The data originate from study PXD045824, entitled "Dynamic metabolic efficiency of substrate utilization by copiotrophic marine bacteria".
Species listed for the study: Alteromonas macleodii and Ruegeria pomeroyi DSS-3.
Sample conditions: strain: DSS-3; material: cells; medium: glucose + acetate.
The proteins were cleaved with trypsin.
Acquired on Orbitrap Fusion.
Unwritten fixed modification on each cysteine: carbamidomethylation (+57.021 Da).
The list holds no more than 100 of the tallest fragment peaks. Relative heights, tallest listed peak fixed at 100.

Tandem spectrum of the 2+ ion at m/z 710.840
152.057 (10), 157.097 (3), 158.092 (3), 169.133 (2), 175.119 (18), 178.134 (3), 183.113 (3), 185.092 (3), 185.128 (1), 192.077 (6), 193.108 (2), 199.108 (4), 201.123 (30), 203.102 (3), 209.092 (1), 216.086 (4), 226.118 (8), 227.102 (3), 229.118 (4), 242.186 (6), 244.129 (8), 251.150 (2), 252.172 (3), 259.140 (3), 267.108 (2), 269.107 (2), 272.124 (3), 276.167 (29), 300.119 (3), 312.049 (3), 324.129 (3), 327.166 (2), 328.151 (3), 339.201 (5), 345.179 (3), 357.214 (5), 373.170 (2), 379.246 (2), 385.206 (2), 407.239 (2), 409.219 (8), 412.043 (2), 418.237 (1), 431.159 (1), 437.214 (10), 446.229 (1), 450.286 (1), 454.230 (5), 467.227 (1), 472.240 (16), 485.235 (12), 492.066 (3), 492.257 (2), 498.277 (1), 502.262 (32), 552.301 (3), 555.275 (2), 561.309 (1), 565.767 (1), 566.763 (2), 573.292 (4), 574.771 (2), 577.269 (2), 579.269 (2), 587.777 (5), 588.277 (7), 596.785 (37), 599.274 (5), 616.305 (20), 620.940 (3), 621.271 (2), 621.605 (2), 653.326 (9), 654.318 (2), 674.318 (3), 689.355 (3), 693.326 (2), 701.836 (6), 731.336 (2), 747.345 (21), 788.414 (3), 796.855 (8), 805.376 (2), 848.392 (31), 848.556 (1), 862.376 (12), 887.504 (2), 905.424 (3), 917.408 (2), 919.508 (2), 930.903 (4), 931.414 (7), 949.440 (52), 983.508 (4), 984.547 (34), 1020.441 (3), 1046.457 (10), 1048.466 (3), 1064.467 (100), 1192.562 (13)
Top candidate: DLKDTTMNPETR - 0.99
Matched intensity: 70%; Backbone bonds with an ion: 10 of 11; Protein match: DNA topoisomerase 4 subunit B (parE, Q5LU07); Protein positions: 595-606; Taxon: Ruegeria pomeroyi; Precursor neutral mass: 1419.665 Da; Stretches of unproven order: P9-E10
Peak labels:
- y9, 1064.467
- y8, 949.440
- y10++, 596.785
- y4, 502.262
- y7, 848.392
- a2, 201.123
- y2, 276.167
- y6, 747.345
- y5, 616.305
- y1, 175.119
- b4, 472.240
- y10, 1192.562
- y4-NH3, 485.235
- y9-H2O, 1046.457
- y11++, 653.326
- int. KD, 244.129
- y10-NH3++, 588.277
- int. LK, 242.186
- parent-H2O++, 701.836
- y5-NH3, 599.274
- y10-H2O++, 587.777
- b4-H2O, 454.230
- b3, 357.214
- b3-H2O, 339.201
- int. PE-CO, 199.108
- b5, 573.292
- b2, 229.118
- int. PE, 227.102
- int. KDT, 345.179
- int. TT, 203.102
- int. PET, 328.151
- int. TT-H2O, 185.092
- y2-NH3, 259.140
- y1-NH3, 158.092
- int. KDT-H2O, 327.166
- b7, 805.376
- b5-H2O, 555.275
- int. PE-H2O, 209.092